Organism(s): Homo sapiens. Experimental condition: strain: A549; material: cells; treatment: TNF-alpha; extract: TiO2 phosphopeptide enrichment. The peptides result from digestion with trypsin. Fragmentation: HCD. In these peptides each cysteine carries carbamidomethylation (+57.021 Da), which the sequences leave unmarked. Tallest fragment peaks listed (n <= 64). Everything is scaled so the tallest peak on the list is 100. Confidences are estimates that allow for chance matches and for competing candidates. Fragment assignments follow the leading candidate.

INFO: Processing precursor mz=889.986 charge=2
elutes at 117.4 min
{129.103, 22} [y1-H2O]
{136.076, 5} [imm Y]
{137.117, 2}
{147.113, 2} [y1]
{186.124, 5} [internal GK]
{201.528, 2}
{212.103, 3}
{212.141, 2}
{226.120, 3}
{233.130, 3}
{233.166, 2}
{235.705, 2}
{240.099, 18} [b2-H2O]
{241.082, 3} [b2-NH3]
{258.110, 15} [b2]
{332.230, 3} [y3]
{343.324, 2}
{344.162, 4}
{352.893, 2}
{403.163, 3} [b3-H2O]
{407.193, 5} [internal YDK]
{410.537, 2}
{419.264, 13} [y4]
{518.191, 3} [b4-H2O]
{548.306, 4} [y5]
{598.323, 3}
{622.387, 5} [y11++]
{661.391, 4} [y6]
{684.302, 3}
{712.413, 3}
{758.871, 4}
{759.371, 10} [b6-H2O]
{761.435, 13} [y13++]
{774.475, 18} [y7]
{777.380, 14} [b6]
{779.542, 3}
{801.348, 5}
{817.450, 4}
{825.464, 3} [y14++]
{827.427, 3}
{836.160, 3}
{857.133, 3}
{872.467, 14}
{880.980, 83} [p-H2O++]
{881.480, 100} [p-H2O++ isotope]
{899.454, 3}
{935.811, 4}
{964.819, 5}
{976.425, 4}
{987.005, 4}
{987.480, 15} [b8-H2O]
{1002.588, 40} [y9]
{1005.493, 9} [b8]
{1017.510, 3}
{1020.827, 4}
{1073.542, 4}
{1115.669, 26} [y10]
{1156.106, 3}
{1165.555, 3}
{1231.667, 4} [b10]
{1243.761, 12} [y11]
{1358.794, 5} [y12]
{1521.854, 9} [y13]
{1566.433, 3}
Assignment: EQYDKILDLIESGKK
Conf.: 99%
Molecular formula: C79H131N19O27
Theoretical neutral mass: 1777.9462 Da
Matched intensity: 80%
Cleavages seen: 12 of 14
From protein: Aldehyde dehydrogenase 1A1 (ALDH1A1, P00352)
Location: 349-363
Species: Homo sapiens